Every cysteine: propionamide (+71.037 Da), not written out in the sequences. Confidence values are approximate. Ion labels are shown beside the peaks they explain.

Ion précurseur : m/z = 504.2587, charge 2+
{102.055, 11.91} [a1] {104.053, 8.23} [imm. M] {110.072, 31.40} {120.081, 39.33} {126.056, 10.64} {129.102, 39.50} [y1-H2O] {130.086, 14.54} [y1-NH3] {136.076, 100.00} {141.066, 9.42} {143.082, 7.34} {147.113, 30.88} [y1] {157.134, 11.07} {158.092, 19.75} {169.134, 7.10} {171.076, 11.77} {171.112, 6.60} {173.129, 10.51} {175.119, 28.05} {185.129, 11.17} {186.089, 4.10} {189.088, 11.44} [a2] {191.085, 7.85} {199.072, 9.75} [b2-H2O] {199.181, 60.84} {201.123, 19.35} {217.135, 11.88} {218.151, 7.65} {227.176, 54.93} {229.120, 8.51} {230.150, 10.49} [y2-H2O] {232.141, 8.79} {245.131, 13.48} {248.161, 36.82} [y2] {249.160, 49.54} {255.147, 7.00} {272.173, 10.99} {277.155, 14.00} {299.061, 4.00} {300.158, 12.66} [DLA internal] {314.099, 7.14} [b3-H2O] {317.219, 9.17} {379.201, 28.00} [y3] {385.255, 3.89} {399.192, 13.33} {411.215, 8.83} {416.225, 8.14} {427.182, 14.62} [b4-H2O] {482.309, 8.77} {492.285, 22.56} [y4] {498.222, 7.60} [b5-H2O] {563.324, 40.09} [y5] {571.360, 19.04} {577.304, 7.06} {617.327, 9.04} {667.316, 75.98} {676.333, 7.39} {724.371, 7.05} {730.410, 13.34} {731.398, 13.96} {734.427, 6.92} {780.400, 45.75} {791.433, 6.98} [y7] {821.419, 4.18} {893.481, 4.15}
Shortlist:
#1 ESDLALMTK	99%
PTMs: none | Molecular formula: C42H74N10O16S | Matched intensity: 27% | Bond coverage: 6 of 8

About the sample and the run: Proteolytic enzyme: trypsin. Run on Q Exactive.